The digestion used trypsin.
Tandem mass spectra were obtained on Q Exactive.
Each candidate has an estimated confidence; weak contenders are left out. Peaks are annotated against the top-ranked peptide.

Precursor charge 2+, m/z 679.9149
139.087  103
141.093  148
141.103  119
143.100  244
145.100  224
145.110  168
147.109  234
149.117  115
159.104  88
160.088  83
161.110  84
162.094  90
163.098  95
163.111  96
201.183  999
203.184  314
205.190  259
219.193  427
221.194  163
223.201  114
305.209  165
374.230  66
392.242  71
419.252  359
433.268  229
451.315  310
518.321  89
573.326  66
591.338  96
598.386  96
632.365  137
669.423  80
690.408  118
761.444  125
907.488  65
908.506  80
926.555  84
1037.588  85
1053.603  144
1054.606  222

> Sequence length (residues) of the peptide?
7 residues in total.

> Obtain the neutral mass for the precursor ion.
The expression (m/z − 1.00728) × 2 evaluates to 1357.815 Da.

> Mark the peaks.
y1 +K[+304.2054] (451.315) | y2 +F (598.386) | y3 +A (669.423) | y6 +GTV (926.555) | b1 +[+304.2054]-Q (433.268) | b3 +GT (591.338) | b4 +V (690.408) | b5 +A (761.444) | b6 +F (908.506) | b3-H2O (573.326) | tag ion (305.209)

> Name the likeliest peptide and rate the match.
[+304.2054]-QGTVAFK[+304.2054] (98%)

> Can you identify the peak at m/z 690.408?
The peak at m/z 690.408 is b4: the first 4 residues (QGTV), charge 1+.

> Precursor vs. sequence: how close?
With a calculated m/z of 679.9162, the error comes to -2.0 ppm.